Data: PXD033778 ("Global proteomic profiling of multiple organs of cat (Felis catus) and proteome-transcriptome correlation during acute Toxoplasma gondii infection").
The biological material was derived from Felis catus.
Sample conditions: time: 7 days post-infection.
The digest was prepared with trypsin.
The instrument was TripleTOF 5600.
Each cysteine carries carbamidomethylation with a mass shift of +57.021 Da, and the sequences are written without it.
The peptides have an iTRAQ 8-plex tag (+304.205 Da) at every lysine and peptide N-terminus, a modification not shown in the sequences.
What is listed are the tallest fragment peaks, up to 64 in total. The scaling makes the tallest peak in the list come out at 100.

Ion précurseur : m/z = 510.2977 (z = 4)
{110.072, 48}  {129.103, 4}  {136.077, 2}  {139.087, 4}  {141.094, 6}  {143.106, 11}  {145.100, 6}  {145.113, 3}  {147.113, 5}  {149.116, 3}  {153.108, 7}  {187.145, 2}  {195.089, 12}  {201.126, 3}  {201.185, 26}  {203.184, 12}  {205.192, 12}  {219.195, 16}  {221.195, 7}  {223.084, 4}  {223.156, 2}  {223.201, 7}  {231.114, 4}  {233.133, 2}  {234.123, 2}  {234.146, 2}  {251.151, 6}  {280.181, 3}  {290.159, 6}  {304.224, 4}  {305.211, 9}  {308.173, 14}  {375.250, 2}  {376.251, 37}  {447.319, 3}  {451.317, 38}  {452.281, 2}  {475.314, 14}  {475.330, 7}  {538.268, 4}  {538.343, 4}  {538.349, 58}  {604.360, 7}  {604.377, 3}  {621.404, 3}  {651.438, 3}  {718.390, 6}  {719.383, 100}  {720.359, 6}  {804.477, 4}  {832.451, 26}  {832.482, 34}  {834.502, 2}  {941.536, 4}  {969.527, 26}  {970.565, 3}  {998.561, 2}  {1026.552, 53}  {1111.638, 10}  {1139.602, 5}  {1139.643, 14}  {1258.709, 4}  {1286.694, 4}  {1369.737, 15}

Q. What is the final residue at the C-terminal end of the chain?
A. K, lysine.

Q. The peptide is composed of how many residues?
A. Its length is 13 residues.

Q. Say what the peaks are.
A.
* 451.32 = y1 +K
* 538.35 = y2 +S
* 651.44 = y3 +L
* 376.25 = b1 +A
* 475.31 = b2 +V
* 604.36 = b3 +E
* 719.38 = b4 +D
* 832.48 = b5 +I
* 969.53 = b6 +H
* 1026.55 = b7 +G
* 1139.64 = b8 +L
* 1286.69 = b9 +F
* 1369.74 = b10-H2O
* 447.32 = a2
* 804.48 = a5
* 941.54 = a6
* 998.56 = a7
* 1111.64 = a8
* 1258.71 = a9
* 195.09 = internal-HG
* 223.16 = internal-IH-CO
* 251.15 = internal-IH
* 308.17 = internal-IHG
* 110.07 = immonium H
* 305.21 = intact tag

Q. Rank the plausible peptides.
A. AVEDIHGLFTLSK
Match probability: 99%

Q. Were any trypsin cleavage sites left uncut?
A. Count: 0.

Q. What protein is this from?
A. Eukaryotic translation initiation factor 3 subunit A (EIF3A, A0ABI7WQT7), residues 252 to 264.

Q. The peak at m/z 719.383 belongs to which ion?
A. m/z 719.383, ion b4, the first 4 residues (AVED), charge 1+.